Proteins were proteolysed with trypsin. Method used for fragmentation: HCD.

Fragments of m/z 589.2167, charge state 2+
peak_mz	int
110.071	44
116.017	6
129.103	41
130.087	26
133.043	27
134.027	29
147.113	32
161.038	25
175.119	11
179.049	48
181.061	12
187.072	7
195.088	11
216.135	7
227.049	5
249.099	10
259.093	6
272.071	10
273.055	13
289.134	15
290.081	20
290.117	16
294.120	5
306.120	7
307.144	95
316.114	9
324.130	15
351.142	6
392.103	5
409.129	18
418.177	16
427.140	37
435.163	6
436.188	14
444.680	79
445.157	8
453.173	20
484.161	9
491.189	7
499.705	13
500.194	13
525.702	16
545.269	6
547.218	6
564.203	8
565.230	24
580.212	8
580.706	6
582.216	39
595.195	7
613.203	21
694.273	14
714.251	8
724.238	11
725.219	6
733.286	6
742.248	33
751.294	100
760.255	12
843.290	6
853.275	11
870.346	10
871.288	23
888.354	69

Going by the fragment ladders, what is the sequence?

At charge 2+, a precursor m/z of 589.2167 gives a neutral mass of 1176.419 Da.

y fragments, read from the C-terminus, starting with one water and one proton (19.018):
y1 147.113: +128.095 = K
y2 307.144: +160.031 = C(+57.02)
y3 436.188: +129.044 = E
y4 565.230: +129.042 = E
y5 694.273: +129.043 = E
y6 751.294: +57.021 = G
y7 888.354: +137.060 = H
Mass difference, last y ion to MH+: 289.07 = possibly C(+57.02) + E

From a start of one proton (1.007), the b ions read from the N-terminal end:
b2 290.081: +289.074 = possibly C(+57.02) + E
b3 427.140: +137.059 = H
b4 484.161: +57.021 = G
b5 613.203: +129.042 = E
b6 742.248: +129.045 = E
b7 871.288: +129.040 = E
Delta (MH+ - H2O - last b): 288.13 = possibly C(+57.02) + K

That gives [289.074 Da]HGEEEC(+57.02)K; these steps do not settle the rest.

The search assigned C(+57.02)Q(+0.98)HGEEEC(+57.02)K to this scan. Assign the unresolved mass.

289.074 Da is C(+57.02)Q(+0.98), whose residues add up to 289.073.
Total: 1176.418 Da calculated, 1176.419 Da from the precursor.

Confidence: very high
Marked peaks:
- y1 +K, 147.113
- y2 +C(+57.02), 307.144
- y3 +E, 436.188
- y4 +E, 565.230
- y5 +E, 694.273
- y6 +G, 751.294
- y7 +H, 888.354
- y7^2+, 444.680
- b2 +C(+57.02)Q(+0.98), 290.081
- b3 +H, 427.140
- b4 +G, 484.161
- b5 +E, 613.203
- b6 +E, 742.248
- b7 +E, 871.288
- y1-H2O, 129.103
- y1-NH3, 130.087
- y2-H2O, 289.134
- y2-NH3, 290.117
- y3-H2O, 418.177
- y4-H2O, 547.218
- y6-H2O, 733.286
- y7-H2O, 870.346
- y8-H2O^2+, 500.194
- b2-H2O, 272.071
- b2-NH3, 273.055
- b3-H2O, 409.129
- b5-H2O, 595.195
- b6-H2O, 724.238
- b6-NH3, 725.219
- b7-H2O, 853.275
- a1, 133.043
- a6, 714.251
- a7, 843.290
- precursor-H2O^2+, 580.212
- precursor-NH3^2+, 580.706
- internal GE, 187.072
- internal HG, 195.088
- internal EE, 259.093
- internal GEE, 316.114
- internal Q(+0.98)HG, 324.130
- internal GEEE, 445.157
- internal Q(+0.98)HGE, 453.173
- imm. H, 110.071